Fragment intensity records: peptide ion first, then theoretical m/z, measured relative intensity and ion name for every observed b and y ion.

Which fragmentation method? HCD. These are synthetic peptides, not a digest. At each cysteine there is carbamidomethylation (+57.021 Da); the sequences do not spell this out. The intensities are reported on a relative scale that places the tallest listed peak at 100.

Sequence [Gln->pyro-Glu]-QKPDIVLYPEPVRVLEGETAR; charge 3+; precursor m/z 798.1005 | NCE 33
864.968:100 y15++
726.894:82 y13++
914.502:81 y16++
808.426:74 y14++
613.846:25 y11++
1077.084:25 y19++
240.134:22 b2
971.044:21 y17++
565.298:17 b5
1028.557:15 y18++
452.214:14 b4
533.268:12 y5
175.119:10 y1
664.366:8 b6
347.204:7 y3
519.287:4 b9++
678.367:4 y12++
337.187:3 b3
777.451:3 b7
874.463:3 y8
515.786:2 y9++
662.310:2 y6
775.394:2 y7
246.156:1 y2
940.514:1 b8
1166.609:1 b10